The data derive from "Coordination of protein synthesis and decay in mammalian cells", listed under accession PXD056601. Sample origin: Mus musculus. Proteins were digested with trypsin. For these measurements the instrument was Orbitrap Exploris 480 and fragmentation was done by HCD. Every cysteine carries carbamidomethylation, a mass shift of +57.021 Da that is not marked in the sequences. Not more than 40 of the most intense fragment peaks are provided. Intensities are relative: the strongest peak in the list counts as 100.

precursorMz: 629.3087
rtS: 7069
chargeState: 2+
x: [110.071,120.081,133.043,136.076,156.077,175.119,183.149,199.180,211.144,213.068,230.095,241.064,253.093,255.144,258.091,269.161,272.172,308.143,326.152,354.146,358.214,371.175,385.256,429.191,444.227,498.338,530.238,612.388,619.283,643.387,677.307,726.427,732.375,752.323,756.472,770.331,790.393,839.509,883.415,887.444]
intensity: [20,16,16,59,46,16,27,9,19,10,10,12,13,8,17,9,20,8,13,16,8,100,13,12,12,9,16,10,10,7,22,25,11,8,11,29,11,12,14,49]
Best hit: CPLPLFTCLH (confident)
Modifications: only the fixed ones
Molecular formula: C57H88N14O14S2
Calculated monoisotopic mass: 1256.6046 Da
Explained intensity: 56%
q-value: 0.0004
Source protein: Cytosolic phospholipase A2 (Pla2g4a, P47713)
Protein positions: 324-333
Protein's organism: Mus musculus
Neutral mass: 1256.603 Da
Peptide ends: one end was not made by the enzyme
Matched peaks:
mz,ion
156.077,y1
269.161,y2
429.191,y3
530.238,y4
677.307,y5
790.393,y6
887.444,y7
444.227,y7 2+
258.091,b2
371.175,b3
133.043,a1
230.095,a2
183.149,internal PL-CO
211.144,internal PL
358.214,internal PLF
732.375,internal PLFTCL
110.071,immonium H
120.081,immonium F